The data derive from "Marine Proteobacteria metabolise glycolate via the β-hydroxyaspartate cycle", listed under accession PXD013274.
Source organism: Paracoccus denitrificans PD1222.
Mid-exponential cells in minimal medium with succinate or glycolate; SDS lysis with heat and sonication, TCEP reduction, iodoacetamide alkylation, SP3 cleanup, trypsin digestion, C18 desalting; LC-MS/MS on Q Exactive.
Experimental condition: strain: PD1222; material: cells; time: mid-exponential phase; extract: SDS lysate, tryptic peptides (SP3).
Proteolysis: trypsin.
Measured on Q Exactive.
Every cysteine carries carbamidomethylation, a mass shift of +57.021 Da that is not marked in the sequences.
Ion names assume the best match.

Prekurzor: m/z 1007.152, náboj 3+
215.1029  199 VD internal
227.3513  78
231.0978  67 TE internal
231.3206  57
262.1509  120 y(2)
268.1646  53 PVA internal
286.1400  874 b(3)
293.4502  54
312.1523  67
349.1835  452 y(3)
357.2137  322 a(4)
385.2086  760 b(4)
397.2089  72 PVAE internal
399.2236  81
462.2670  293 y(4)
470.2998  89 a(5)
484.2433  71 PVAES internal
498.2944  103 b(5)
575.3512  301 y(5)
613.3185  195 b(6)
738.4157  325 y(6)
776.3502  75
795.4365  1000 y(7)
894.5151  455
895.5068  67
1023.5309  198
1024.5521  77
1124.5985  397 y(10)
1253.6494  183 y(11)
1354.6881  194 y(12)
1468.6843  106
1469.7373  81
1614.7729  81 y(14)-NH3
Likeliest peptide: AVDVIDPVAESYEYNTETEVGYLLSSR
Probability correct: 0.99
Other possibilities: n/a
Calculated mass: 3018.4346 Da | Bonds covered: 13 of 26 | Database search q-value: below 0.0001 | From protein: DUF481 domain-containing protein (Pden_1551, A1B2A7)